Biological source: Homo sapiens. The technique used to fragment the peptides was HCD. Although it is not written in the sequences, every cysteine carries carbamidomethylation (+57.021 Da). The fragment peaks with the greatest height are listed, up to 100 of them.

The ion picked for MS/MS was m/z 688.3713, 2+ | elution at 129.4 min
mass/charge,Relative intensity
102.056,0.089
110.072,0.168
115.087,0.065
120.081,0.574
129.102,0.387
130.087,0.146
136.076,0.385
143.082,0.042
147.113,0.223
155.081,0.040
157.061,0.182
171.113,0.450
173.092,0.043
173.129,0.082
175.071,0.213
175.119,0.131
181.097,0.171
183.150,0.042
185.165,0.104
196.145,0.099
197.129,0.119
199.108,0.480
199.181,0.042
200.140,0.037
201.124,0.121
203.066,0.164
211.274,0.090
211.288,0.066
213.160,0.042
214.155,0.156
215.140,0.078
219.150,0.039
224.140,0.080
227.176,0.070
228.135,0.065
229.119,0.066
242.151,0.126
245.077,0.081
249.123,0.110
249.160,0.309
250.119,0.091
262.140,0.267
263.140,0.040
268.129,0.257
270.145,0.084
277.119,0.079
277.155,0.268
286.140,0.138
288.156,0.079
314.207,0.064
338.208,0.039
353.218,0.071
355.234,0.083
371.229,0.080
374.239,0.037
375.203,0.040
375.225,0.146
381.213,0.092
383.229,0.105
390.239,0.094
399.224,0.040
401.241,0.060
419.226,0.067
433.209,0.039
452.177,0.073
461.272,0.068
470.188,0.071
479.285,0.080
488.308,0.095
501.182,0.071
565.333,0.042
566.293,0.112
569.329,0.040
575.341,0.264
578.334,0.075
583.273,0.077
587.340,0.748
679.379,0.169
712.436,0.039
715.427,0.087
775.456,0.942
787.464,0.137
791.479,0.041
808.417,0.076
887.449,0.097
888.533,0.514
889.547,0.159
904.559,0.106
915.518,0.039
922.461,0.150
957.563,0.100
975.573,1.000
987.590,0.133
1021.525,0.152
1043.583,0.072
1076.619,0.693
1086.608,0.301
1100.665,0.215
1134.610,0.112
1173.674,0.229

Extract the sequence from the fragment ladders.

From precursor m/z 688.3713 and charge 2+, the neutral mass comes to 1374.728 Da.

y-ion ladder, read starting at the C-terminus, from H2O plus a proton (19.018):
y1 147.113: +128.095 = K
y2 262.140: +115.027 = D
y3 375.225: +113.085 = L/I
y4 488.308: +113.083 = L/I
y5 575.341: +87.033 = S
y7 775.456: +200.115 = a gap that may be L/I + S, or T + V (this step gives no order)
y8 888.533: +113.077 = L/I
y9 975.573: +87.040 = S
y10 1076.619: +101.046 = T
y11 1173.674: +97.055 = P
How far from the last y ion to MH+? 202.06 = a gap that may be A + M, or D + S (this step gives no order)

Putting the steps together: {202.06}PTSL{200.115}SLLDK. This is not a full sequence. L stands for leucine or isoleucine, which have the same mass.

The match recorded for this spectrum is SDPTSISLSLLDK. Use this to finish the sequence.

202.06 = SD (calculated 202.059)
200.115 = SL (calculated 200.116)
Total: 1374.724 Da calculated, 1374.728 Da from the precursor.

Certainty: 99%
What each peak is:
m/z 129.102: y1-H2O
m/z 130.087: y1-NH3
m/z 147.113: y1
m/z 175.071: a2
m/z 203.066: b2
m/z 262.140: y2
m/z 268.129: internal PTS-H2O
m/z 270.145: internal SIS-H2O
m/z 286.140: internal PTS
m/z 288.156: internal SIS
m/z 314.207: internal ISL
m/z 375.225: y3
m/z 399.224: internal PTSI
m/z 401.241: internal SISL
m/z 470.188: b5-H2O
m/z 479.285: y9-H2O^2
m/z 488.308: y4
m/z 575.341: y5
m/z 578.334: y11-H2O^2
m/z 583.273: b6-H2O
m/z 587.340: y11^2
m/z 775.456: y7
m/z 888.533: y8
m/z 957.563: y9-H2O
m/z 975.573: y9
m/z 1076.619: y10
m/z 1173.674: y11